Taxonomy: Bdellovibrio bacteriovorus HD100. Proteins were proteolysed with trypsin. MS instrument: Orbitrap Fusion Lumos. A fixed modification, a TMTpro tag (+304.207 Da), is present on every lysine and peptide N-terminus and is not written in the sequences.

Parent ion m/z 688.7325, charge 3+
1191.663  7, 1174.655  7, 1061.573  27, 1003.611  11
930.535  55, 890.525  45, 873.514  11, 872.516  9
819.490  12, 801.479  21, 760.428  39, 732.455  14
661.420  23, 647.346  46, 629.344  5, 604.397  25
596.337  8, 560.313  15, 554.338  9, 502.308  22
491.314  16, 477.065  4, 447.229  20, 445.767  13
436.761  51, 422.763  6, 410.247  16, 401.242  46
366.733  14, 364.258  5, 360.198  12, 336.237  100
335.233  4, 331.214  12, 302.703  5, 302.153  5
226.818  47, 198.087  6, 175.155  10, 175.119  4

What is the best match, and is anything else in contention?
1. SVLGASALMGLLSLSGQR [near certain, 99%]

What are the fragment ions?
[(175.119, "y1"), (360.198, "y3"), (447.229, "y4"), (560.313, "y5"), (647.346, "y6"), (760.428, "y7"), (873.514, "y8"), (930.535, "y9"), (1061.573, "y10"), (1174.655, "y11"), (491.314, "b2"), (604.397, "b3"), (661.420, "b4"), (732.455, "b5"), (819.490, "b6"), (890.525, "b7"), (1003.611, "b8"), (1191.663, "b10"), (801.479, "b6-H2O"), (872.516, "b7-H2O"), (302.153, "int LMG")]